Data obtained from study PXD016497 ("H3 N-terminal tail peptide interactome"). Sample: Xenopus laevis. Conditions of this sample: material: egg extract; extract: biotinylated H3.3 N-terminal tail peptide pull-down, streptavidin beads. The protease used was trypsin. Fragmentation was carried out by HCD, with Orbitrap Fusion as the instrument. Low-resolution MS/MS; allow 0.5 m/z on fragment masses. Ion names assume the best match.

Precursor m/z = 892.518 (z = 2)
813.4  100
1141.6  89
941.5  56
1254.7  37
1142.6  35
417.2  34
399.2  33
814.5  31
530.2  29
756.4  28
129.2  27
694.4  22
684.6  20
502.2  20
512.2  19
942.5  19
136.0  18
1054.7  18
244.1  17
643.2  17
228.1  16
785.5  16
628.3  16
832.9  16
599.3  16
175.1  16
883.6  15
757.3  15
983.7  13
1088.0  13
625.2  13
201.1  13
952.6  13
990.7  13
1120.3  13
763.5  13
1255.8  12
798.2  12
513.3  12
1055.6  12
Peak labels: 175.1 -> y1 | 399.2 -> b4-H2O | 417.2 -> b4 | 502.2 -> a5 | 512.2 -> b5-H2O | 530.2 -> b5 | 625.2 -> b6-H2O | 643.2 -> b6 | 684.6 -> y13²⁺ | 756.4 -> y7 | 757.3 -> y7 iso1 | 785.5 -> y15²⁺ | 813.4 -> y8 | 814.5 -> y8 iso1 | 883.6 -> parent-H2O²⁺ | 941.5 -> y9 | 942.5 -> y9 iso1 | 1054.7 -> y10 | 1055.6 -> y10 iso1 | 1141.6 -> y11 | 1142.6 -> y11 iso1 | 1254.7 -> y12 | 1255.8 -> y12 iso1
Call: ITDSLISLKGPNSIIGR
Confidence in the match: 99%
Alternatives: none
PTMs: none
Theoretical neutral mass: 1783.0203 Da
Bond coverage: 9 of 16
Species: Xenopus laevis
Measured neutral mass: 1783.021 Da